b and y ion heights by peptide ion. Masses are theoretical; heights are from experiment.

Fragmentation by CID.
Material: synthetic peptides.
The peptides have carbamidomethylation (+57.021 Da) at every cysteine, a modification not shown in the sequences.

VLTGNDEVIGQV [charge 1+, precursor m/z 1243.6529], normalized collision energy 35
485.272 <100> b5+
515.319 <100> y5+
600.299 <300> b6+
644.361 <300> y6+
729.341 <1400> b7+
759.388 <100> y7+
828.410 <4299> b8+
873.431 <300> y8+
930.453 <700> y9+
941.494 <7002> b9+
998.515 <1500> b10+
1031.500 <1899> y10+
1126.574 <10000> b11+
1144.584 <500> y11+

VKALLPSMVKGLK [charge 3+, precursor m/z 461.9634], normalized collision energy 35
228.171 <1200> b2+
299.208 <200> b3+
317.218 <200> y3+
412.292 <200> b4+
420.754 <100> b8++
430.257 <2100> y8++
445.313 <700> y4+
486.799 <1000> y9++
525.376 <400> b5+
543.341 <1000> y10++
544.382 <500> y5+
562.847 <200> b11++
578.860 <10000> y11++
619.389 <400> b12++
622.429 <200> b6+
642.907 <500> y12++
675.422 <200> y6+
709.461 <100> b7+
762.454 <200> y7+
859.507 <1000> y8+

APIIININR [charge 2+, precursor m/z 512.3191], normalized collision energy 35
169.097 <900> b2+
175.119 <300> y1+
282.181 <2300> b3+
289.162 <800> y2+
371.732 <200> y6++
395.265 <3601> b4+
402.246 <1200> y3+
428.274 <1200> y7++
476.801 <6299> y8++
516.289 <200> y4+
622.392 <400> b6+
629.373 <10000> y5+
735.476 <700> b7+
742.457 <6899> y6+
849.519 <200> b8+
855.541 <3101> y7+